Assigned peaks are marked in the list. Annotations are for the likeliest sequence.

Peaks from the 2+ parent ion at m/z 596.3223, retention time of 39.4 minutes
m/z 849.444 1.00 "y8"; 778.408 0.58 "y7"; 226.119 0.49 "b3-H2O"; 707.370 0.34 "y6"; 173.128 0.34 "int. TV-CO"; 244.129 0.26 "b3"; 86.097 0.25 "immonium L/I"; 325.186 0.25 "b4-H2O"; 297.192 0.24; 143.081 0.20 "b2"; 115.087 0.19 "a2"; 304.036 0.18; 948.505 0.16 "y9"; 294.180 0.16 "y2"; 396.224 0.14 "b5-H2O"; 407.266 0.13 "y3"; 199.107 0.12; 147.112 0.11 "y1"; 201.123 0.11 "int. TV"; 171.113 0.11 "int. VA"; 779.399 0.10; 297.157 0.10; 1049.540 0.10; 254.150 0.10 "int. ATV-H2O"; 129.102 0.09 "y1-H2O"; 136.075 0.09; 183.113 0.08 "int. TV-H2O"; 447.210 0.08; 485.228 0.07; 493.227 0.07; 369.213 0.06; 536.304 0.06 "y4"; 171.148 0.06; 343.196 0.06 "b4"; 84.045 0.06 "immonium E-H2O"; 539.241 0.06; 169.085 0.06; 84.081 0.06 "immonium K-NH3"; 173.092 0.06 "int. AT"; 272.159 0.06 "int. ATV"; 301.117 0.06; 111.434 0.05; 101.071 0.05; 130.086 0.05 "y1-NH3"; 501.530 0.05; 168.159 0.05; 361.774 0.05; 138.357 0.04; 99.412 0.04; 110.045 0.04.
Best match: AATVAAGNELFK
Confidence: 0.99
Modified residues: none; Formula: C53H86N14O17; Mass error: +0.4 ppm; Intensity explained: 75%; Cleavages seen: 9 of 11; Measured neutral mass: 1190.630 Da; Residues the ladder does not order: G7-N8

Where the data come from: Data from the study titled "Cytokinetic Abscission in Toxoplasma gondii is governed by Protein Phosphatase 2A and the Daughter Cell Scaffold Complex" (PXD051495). Derived from Toxoplasma gondii. The digesting enzyme was trypsin. Tandem mass spectra were obtained on Q Exactive HF.